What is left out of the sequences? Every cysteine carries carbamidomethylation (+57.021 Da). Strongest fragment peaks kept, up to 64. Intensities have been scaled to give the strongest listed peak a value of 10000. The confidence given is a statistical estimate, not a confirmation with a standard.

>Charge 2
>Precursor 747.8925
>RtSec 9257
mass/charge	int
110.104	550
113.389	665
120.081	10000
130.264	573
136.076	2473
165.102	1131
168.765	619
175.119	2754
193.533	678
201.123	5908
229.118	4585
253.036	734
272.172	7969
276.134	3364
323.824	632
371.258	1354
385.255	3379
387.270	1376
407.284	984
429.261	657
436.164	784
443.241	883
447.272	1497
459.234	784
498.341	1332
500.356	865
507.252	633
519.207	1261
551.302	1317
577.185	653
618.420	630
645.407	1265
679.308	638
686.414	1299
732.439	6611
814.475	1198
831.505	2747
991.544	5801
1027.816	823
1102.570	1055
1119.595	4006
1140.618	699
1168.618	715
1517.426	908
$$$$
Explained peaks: Imm-F (120.081) | y1 (175.119) | a2 (201.123) | b2 (229.118) | y2 (272.172) | internal FQ (276.134) | y3 (385.255) | internal FQC (436.164) | y4 (498.341) | y9-H2O²⁺ (551.302) | y5 (645.407) | y6 (732.439) | y7-NH3 (814.475) | y7 (831.505) | y8 (991.544) | y9-NH3 (1102.570) | y9 (1119.595)
ID: DLFQCVSFIIPR
Estimated confidence: 0.99
Mods: only the fixed ones
Calculated monoisotopic mass: 1493.7701 Da
Stretches of unproven order: D1-L2

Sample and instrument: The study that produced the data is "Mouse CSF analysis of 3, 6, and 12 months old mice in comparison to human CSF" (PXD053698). Species in the dataset: Homo sapiens and Mus musculus. The sample: material: cerebrospinal fluid. The protease used was trypsin. Peptides were fragmented with HCD and the spectra were recorded on Q Exactive.